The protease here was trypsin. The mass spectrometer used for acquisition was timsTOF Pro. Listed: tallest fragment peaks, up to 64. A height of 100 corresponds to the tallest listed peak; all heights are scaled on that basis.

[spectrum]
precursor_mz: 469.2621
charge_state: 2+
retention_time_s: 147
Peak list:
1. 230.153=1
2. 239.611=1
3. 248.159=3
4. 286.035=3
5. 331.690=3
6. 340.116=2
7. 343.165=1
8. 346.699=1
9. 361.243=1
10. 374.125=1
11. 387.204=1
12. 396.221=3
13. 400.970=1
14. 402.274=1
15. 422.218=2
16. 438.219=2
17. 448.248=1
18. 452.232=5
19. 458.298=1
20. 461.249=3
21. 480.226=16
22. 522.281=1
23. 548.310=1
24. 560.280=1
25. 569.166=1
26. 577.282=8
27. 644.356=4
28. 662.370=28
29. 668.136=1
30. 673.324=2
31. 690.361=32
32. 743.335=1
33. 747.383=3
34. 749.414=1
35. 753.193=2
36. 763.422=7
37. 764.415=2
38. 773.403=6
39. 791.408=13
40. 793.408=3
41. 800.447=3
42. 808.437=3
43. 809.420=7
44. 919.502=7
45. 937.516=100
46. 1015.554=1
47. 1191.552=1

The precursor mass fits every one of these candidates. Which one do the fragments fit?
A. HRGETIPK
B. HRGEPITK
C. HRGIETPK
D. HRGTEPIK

It is B, HRGEPITK.

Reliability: 99%
What each peak is: 230.153 is y2-H2O | 248.159 is y2 | 361.243 is y3 | 387.204 is b7-H2O 2+ | 452.232 is a4 | 458.298 is y4 | 480.226 is b4 | 577.282 is b5 | 644.356 is y6 | 662.370 is a6 | 673.324 is b6-NH3 | 690.361 is b6 | 773.403 is b7-H2O | 791.408 is b7 | 800.447 is y7 | 937.516 is precursor